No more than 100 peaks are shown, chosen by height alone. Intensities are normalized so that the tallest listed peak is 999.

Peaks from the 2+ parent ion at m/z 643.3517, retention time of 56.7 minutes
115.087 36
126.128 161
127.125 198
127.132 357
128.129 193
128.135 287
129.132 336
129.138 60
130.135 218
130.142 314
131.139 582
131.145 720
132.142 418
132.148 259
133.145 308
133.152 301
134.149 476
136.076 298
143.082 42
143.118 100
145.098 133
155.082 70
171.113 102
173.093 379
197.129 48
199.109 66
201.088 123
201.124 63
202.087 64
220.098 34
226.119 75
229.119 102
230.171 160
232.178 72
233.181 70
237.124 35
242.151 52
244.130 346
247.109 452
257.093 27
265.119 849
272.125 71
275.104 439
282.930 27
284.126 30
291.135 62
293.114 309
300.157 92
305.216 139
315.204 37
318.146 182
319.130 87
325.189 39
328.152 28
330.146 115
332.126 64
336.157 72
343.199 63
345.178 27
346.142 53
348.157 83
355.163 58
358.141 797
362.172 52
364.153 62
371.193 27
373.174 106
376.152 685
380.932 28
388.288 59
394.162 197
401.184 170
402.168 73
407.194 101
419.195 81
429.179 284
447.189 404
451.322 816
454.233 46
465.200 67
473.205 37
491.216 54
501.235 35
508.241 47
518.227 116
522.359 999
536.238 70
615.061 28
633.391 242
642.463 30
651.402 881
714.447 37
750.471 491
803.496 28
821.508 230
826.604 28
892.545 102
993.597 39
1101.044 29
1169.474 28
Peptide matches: {"EYTAAVEAK[TMTpro]": "99%"}
Chemical formula: C51[13C]7H93N11[15N]2O19
Calculated monoisotopic mass: 1284.6886 Da
Precursor mass error: +0.2 ppm
Matched intensity: 79%
Bond coverage: 7 of 8
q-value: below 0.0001
Source protein: Prohibitin-2 (Phb2, O35129)
Protein positions: 192-200
Observed mass: 1284.689 Da
Peak identities: 115.087 -> internal AA-CO; 126.128 -> reporter ion; 127.125 -> reporter ion; 127.132 -> reporter ion; 128.129 -> reporter ion; 128.135 -> reporter ion; 129.132 -> reporter ion; 129.138 -> reporter ion; 130.135 -> reporter ion; 130.142 -> reporter ion; 131.139 -> reporter ion; 131.145 -> reporter ion; 132.142 -> reporter ion; 132.148 -> reporter ion; 133.145 -> reporter ion; 133.152 -> reporter ion; 134.149 -> reporter ion; 136.076 -> imm Y; 143.082 -> internal AA; 143.118 -> internal AV-CO; 145.098 -> internal TA-CO; 155.082 -> internal TA-H2O; 171.113 -> internal AV; 173.093 -> internal TA; 201.088 -> internal EA; 201.124 -> internal VE-CO; 226.119 -> internal TAA-H2O; 229.119 -> internal VE; 242.151 -> internal AAV; 244.130 -> internal TAA; 265.119 -> a2; 275.104 -> b2-H2O; 293.114 -> b2; 300.157 -> internal AVE; 305.216 -> intact tag; 318.146 -> internal YTA-H2O; 336.157 -> internal YTA; 343.199 -> internal TAAV; 371.193 -> internal AAVE; 376.152 -> b3-H2O; 394.162 -> b3; 407.194 -> internal YTAA; 447.189 -> b4-H2O; 451.322 -> y1; 465.200 -> b4; 508.241 -> a5; 518.227 -> b5-H2O; 522.359 -> y2; 536.238 -> b5; 633.391 -> y3-H2O; 651.402 -> y3; 750.471 -> y4; 803.496 -> y5-H2O; 821.508 -> y5; 892.545 -> y6; 993.597 -> y7

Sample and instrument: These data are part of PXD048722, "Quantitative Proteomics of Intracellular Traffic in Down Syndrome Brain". Sample source (organism): Mus musculus. Conditions of this sample: strain: Ts65Dn x B6C3F1 offspring; material: cerebral cortex synaptic fraction; extract: Triton-insoluble synaptic fraction. Proteins were subjected to digestion with trypsin. Measured on Orbitrap Fusion.